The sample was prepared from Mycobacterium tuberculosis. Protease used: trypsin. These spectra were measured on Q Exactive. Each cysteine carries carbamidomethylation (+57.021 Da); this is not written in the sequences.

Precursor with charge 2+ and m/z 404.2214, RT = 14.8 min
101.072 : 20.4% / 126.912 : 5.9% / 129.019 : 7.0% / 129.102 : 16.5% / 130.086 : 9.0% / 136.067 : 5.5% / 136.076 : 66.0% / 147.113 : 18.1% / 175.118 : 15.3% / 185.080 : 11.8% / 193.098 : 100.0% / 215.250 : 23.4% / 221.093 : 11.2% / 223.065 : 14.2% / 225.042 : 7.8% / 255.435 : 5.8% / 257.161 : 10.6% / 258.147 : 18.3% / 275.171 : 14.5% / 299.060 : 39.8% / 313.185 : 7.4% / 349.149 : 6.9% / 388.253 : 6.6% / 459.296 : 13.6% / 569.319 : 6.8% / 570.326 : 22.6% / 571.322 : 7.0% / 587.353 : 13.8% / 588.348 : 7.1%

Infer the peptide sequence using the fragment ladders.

A neutral mass of 806.428 Da follows from the precursor at m/z 404.2214 with charge 2+.

From a start of water plus a proton (19.018), the y ions read from the C-terminal end:
y1 147.113: +128.095 = K
y2 275.171: +128.058 = Q
y3 388.253: +113.082 = L/I
y4 459.296: +71.043 = A
y5 587.353: +128.057 = Q
Beyond the last y ion, up to the whole peptide (MH+): 220.08 = a gap, perhaps G + Y

b series, read from the N-terminus, beginning at a proton (1.007):
b2 221.093: +220.086 = a gap, perhaps G + Y
b3 349.149: +128.056 = Q

That gives {220.086}QALQK; these steps do not settle the rest. Any L could be I.

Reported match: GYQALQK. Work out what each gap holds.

GY weighs 220.085, for the gap of 220.086.
Peptide mass: 806.429 Da (calculated).

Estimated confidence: 99%
Peak assignments:
ion	m/z
immonium Q	101.07
y1-H2O	129.10
y1-NH3	130.09
immonium Y	136.08
y1	147.11
a2	193.10
b2	221.09
y2-H2O	257.16
y2-NH3	258.15
y2	275.17
b3	349.15
y3	388.25
y4	459.30
y5-NH3	570.33
y5	587.35